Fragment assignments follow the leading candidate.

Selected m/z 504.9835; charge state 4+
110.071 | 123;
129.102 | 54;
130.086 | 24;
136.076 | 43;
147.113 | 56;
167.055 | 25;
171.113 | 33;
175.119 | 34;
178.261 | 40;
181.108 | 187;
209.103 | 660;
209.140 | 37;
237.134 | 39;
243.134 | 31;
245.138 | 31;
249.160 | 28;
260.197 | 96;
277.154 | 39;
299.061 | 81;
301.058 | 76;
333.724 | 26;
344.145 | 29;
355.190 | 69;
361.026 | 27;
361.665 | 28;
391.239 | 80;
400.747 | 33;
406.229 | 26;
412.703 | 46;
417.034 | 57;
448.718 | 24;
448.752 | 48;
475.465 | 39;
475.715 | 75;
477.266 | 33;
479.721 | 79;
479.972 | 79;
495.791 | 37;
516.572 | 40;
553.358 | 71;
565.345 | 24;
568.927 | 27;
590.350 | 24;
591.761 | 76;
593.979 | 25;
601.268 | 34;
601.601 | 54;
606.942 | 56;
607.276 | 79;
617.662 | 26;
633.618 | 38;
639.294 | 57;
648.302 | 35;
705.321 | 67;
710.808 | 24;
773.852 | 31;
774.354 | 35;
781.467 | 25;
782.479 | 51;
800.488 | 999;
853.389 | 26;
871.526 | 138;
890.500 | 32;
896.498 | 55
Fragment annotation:
ion	m/z
y(1)	175.12
y(5)²⁺	355.19
y(6)²⁺	412.70
y(9)²⁺	591.76
y(10)²⁺	648.30
y(11)²⁺	705.32
y(12)²⁺	773.85
y(14)³⁺	568.93
y(15)³⁺	606.94
y(16)³⁺	639.29
y(16)⁴⁺	479.72
b(7)²⁺	361.67
a(2)	171.11
imm H	110.07
imm Y	136.08
y(16)⁴⁺ M+1	479.97
y(15)³⁺ M+1	607.28
y(12)²⁺ M+1	774.35
First choice: TPNSAHNLNEDDYNTRR - confident
Formula: C81H125N29O32
Monoisotopic mass: 2015.9045 Da
Error: +0.2 ppm
Intensity explained: 21%
Bonds covered: 10 of 16
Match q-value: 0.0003
Source protein: Cytokinesis protein 2 (HOF1, Q05080)
Species: Saccharomyces cerevisiae

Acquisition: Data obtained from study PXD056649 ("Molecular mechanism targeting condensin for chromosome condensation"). Taxonomy: Saccharomyces cerevisiae. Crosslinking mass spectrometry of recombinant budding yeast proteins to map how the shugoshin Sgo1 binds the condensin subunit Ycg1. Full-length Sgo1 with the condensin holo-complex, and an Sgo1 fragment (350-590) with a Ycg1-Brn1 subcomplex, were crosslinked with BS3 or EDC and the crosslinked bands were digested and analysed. Conditions of this sample: material: recombinant full-length Sgo1 with condensin holo-complex; treatment: BS3 crosslinking; extract: gel band, GluC then trypsin digest. Digested with trypsin. Instrument | Orbitrap Fusion Lumos.